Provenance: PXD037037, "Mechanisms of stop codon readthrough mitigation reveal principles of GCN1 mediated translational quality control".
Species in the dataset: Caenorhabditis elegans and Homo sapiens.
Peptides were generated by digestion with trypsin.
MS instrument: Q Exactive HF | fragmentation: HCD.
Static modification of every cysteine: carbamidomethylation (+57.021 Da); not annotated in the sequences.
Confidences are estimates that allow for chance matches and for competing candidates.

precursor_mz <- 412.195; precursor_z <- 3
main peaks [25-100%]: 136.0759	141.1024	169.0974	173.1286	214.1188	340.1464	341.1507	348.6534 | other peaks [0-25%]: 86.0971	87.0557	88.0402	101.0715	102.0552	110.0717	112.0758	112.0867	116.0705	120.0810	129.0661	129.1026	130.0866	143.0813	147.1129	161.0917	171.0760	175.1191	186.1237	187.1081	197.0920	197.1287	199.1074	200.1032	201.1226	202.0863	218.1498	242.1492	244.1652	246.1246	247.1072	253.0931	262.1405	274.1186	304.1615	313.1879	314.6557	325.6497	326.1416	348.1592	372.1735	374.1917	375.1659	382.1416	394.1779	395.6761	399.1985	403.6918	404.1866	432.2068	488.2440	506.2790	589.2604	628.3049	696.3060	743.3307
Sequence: QYTVDTQHDK
Confidence in the match: very high, 99%
Elemental formula: C52H79N15O20
Calculated mass: 1233.5626 Da
Bond coverage: 5 of 9
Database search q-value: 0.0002
Fragment assignments: 136.0759 Y immonium; 101.0715 a1; 129.1026 y1-H2O; 130.0866 y1-NH3; 110.0717 H immonium; 147.1129 y1; 743.3307 y6; 88.0402 D immonium; 399.1985 y3; 314.6557 y5++; 628.3049 y5; 372.1735 y6++; 589.2604 b5-H2O; 375.1659 b3-H2O; 274.1186 b2-H2O; 262.1405 y2; 200.1032 y3++